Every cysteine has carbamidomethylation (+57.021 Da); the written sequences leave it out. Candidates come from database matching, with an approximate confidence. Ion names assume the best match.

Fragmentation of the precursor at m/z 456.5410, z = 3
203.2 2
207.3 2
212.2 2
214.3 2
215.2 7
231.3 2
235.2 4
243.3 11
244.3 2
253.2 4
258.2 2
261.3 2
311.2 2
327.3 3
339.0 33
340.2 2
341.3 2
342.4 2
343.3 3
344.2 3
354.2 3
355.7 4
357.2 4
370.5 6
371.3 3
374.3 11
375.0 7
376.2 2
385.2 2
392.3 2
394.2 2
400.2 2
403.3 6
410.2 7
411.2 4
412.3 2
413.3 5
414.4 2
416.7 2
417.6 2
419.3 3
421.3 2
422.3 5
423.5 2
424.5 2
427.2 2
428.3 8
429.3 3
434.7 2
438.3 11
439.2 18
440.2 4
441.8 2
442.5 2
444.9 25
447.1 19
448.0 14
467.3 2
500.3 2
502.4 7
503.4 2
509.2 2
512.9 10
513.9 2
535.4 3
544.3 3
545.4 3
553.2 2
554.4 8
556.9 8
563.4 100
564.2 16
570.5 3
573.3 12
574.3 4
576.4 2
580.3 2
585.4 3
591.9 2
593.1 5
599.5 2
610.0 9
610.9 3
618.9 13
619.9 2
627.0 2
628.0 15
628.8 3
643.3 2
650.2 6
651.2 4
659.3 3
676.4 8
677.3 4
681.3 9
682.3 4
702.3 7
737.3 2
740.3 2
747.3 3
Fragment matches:
243.3: b2
512.9: y8²⁺
544.3: y4
563.4: y9²⁺
618.9: y10-H2O²⁺
628.0: y10²⁺
Suggested sequence: LETGMEYMTHR
ID confidence: 95%
Modifications: none
Precursor mass error: +0.2 ppm
Cleavages seen: 4 of 10
Order not fixed by the main ion series: G4-Y7, M8-R11

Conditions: Sample: Chlamydomonas reinhardtii. Sample conditions: run type: fraction series; material: whole cells; fraction: 50. Digestion enzyme: trypsin. Fragmentation | CID. Low-resolution MS/MS; allow 0.5 m/z on fragment masses.